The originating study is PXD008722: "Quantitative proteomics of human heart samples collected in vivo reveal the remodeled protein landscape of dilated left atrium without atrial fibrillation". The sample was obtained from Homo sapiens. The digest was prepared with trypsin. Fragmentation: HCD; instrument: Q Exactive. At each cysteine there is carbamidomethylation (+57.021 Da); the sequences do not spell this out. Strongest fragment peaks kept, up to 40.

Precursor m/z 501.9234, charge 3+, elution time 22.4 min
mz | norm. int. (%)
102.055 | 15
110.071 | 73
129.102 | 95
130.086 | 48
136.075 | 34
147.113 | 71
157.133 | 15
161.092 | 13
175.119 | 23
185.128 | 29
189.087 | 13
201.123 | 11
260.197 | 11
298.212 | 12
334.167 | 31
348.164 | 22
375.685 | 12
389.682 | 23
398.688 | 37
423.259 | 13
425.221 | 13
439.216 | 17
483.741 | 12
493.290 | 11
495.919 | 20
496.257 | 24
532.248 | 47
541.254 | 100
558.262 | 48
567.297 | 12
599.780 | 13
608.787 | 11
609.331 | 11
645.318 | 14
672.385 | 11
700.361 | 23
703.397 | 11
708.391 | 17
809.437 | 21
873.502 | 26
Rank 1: RAGESGHTVADYLK (0.99)
Modified residues: none; Molecular formula: C64H102N20O22; Theoretical neutral mass: 1502.7478 Da; Error: +0.4 ppm; Share of listed intensity explained: 72%; From protein: Dual specificity tyrosine-phosphorylation-regulated kinase 1A (DYRK1A, Q13627); Organism: Homo sapiens; Measured neutral mass: 1502.748 Da; Order taken from the database: R1-G6, V9-A10
Matched peaks: y1 147.113 | y2 260.197 | y3 423.259 | y6 708.391 | y7 809.437 | b6 558.262 | b7 2+ 348.164 | b8 2+ 398.688 | b10 2+ 483.741 | b11 2+ 541.254 | y1-H2O 129.102 | y1-NH3 130.086 | b8-H2O 2+ 389.682 | b9-H2O 2+ 439.216 | b11-H2O 2+ 532.248 | prec-H2O 3+ 495.919 | int(TV) 201.123 | imm. E 102.055 | imm. H 110.071 | imm. Y 136.075 | prec-H2O 3+ iso1 496.257